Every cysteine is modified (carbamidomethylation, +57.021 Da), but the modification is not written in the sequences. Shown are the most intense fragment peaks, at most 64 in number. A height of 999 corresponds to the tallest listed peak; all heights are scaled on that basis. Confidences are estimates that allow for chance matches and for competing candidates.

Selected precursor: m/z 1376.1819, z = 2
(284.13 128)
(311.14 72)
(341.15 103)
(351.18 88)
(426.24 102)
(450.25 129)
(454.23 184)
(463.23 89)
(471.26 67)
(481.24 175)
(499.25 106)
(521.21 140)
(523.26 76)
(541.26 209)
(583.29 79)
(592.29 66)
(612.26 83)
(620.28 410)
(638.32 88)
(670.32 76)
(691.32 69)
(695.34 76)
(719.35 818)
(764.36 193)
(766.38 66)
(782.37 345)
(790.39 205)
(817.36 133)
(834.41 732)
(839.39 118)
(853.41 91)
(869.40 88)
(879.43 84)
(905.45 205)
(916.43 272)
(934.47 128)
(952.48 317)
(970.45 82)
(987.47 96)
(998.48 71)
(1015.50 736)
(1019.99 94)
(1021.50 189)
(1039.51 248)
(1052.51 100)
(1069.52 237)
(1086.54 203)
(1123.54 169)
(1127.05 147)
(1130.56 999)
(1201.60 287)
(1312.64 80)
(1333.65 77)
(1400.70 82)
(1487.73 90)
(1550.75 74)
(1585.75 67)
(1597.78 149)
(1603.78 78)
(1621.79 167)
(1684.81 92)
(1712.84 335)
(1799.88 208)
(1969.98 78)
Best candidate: VASGPSPGEGISPQSAQAPQAPGDNHVVP (90%)
Mods: none
Elemental formula: C117H183N35O42
Calculated monoisotopic mass: 2750.3260 Da
Precursor error: +8.5 ppm
Share of listed intensity explained: 78%
Taxon: Homo sapiens
Order taken from the database: V1-S6, P7-E9, P13-Q14, A16-Q17, P19-Q20, P22-P29
Peak annotations:
(284.13 128) [internal PGE]
(311.14 72) [n/a]
(341.15 103) [internal PGEG]
(351.18 88) [internal NHV]
(426.24 102) [internal ISPQ]
(450.25 129) [internal NHVV]
(454.23 184) [internal PGEGI]
(463.23 89) [n/a]
(471.26 67) [a6]
(481.24 175) [b6-H2O]
(499.25 106) [b6]
(521.21 140) [internal PGDNH]
(523.26 76) [n/a]
(541.26 209) [internal PGEGIS]
(583.29 79) [internal PQSAQA]
(592.29 66) [n/a]
(612.26 83) [n/a]
(620.28 410) [internal PGDNHV]
(638.32 88) [n/a]
(670.32 76) [n/a]
(691.32 69) [n/a]
(695.34 76) [n/a]
(719.35 818) [y7-H2O]
(764.36 193) [b9-H2O]
(766.38 66) [n/a]
(782.37 345) [b9]
(790.39 205) [n/a]
(817.36 133) [n/a]
(834.41 732) [y8]
(839.39 118) [b10]
(853.41 91) [n/a]
(869.40 88) [n/a]
(879.43 84) [n/a]
(905.45 205) [y9]
(916.43 272) [n/a]
(934.47 128) [b11-H2O]
(952.48 317) [b11]
(970.45 82) [n/a]
(987.47 96) [n/a]
(998.48 71) [n/a]
(1015.50 736) [y10-H2O]
(1019.99 94) [n/a]
(1021.50 189) [b12-H2O]
(1039.51 248) [b12]
(1052.51 100) [n/a]
(1069.52 237) [y22-H2O++]
(1086.54 203) [n/a]
(1123.54 169) [n/a]
(1127.05 147) [y23++]
(1130.56 999) [y11]
(1201.60 287) [y12]
(1312.64 80) [y13-NH3]
(1333.65 77) [b15-H2O]
(1400.70 82) [y14]
(1487.73 90) [y15]
(1550.75 74) [b17]
(1585.75 67) [n/a]
(1597.78 149) [y16-H2O]
(1603.78 78) [b18-H2O]
(1621.79 167) [b18]
(1684.81 92) [n/a]
(1712.84 335) [y17]
(1799.88 208) [y18]
(1969.98 78) [y20]

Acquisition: The material is from Homo sapiens. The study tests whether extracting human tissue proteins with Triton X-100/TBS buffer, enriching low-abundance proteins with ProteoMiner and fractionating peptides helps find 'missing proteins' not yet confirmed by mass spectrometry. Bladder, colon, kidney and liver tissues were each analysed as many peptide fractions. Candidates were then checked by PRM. Experimental condition: material: kidney tissue; method: LC-MS/MS, Q Exactive HF. Fragmentation method: HCD.